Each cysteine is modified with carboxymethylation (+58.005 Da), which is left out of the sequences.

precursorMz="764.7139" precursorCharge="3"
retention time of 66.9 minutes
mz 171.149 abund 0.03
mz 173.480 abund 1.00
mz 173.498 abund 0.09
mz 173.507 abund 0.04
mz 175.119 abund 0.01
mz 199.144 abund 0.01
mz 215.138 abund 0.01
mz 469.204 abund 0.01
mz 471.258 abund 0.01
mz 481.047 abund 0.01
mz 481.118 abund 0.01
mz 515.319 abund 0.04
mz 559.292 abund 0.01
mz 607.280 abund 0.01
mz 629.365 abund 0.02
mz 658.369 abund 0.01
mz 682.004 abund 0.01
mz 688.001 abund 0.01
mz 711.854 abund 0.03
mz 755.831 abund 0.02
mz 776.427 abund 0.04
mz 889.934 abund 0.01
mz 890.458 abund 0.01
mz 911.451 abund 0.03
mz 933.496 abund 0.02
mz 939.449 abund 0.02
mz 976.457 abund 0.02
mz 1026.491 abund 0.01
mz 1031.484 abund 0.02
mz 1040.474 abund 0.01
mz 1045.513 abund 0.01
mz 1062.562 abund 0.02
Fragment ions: 515.319: y5; 629.365: y6 +N; 776.427: y7 +F; 1062.562: y9 +ER(cit); 911.451: y16(2+); 199.144: b2 +VV; 471.258: b5 +ANS; 939.449: b10; 171.149: a2
Match: VVANSPANADYQER(cit)FNPSALK, probability 0.30
Observed mass: 2291.120 Da

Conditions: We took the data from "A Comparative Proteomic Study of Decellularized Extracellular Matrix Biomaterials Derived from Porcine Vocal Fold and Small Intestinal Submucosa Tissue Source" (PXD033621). The biological material was derived from Sus scrofa. The sample: material: vocal fold; treatment: native (not decellularized). Digestion of the proteins employed trypsin. Instrument | Orbitrap Fusion.